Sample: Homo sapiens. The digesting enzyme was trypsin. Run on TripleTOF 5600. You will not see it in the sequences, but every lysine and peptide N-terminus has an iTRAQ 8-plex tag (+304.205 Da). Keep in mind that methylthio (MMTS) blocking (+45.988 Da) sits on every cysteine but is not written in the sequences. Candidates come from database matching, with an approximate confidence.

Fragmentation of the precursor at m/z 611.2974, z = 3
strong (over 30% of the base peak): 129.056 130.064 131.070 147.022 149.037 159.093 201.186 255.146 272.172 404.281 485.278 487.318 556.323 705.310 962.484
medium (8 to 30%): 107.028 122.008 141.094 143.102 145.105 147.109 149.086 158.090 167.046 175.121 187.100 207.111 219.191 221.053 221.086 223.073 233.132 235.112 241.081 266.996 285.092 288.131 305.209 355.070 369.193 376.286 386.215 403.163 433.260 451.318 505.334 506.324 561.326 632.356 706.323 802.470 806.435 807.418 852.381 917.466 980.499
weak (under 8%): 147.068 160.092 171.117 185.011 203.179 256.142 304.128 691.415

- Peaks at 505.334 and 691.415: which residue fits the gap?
  The distance between the peaks is 186.081, which fits the residue mass of tryptophan (W), 186.079.

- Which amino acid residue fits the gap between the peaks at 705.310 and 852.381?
  Gap of 147.071 observed, consistent with residue mass 147.068 for phenylalanine (F).

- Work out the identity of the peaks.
  705.310 y6+, 404.281 b1+, 556.323 y5+, 159.093 Imm-W, 255.146 y2-NH3+, 485.278 y4+, 272.172 y2+, 487.318 b2-H2O+, 962.484 b6-H2O+, 852.381 y7+, 505.334 b2+, 386.215 y3+, 175.121 y1+, 806.435 b4+, 158.090 y1-NH3+, 369.193 y3-NH3+, 403.163 int TWD, 376.286 a1+, 980.499 b6+, 691.415 b3+

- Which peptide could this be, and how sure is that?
  VTWDSSFCAVNPR (prob. 0.99)

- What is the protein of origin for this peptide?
  Coronin-1C (CORO1C, Q9ULV4), residues 32 to 44.

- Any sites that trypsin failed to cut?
  No, none.

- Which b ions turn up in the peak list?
  b1, b2, b3, b4 and b6.